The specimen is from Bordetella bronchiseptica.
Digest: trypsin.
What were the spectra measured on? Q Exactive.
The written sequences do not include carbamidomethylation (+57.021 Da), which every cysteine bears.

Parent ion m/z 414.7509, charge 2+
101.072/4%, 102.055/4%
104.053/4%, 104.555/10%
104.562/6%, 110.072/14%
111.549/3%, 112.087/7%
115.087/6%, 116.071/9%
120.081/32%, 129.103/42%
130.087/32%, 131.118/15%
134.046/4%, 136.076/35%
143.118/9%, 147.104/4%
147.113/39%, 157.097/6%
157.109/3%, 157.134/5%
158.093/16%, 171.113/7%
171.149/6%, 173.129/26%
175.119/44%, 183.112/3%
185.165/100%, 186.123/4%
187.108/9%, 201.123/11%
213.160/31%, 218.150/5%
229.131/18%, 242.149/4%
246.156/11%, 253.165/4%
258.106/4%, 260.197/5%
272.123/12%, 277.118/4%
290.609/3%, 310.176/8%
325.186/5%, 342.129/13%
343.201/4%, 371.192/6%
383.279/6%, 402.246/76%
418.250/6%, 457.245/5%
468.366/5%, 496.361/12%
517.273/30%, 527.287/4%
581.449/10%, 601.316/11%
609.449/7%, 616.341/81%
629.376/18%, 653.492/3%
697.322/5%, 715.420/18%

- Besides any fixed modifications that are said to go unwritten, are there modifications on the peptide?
  The answer is no.

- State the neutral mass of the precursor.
  Applying (m/z − 1.00728) × 2 yields 827.487 Da.

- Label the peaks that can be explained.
  imm. R-NH3 112.087; internal GV-CO 129.103; internal VA-CO 143.118; internal GV 157.097; y1-H2O 157.109; y1-NH3 158.093; internal VA 171.113; y1 175.119; a2 185.165; b2 213.160; y2-NH3 229.131; y2 246.156; internal VDG 272.123; internal VVDG 371.192; y4 402.246; y5 517.273; y6 616.341

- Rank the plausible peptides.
  IVVDGVAR 0.99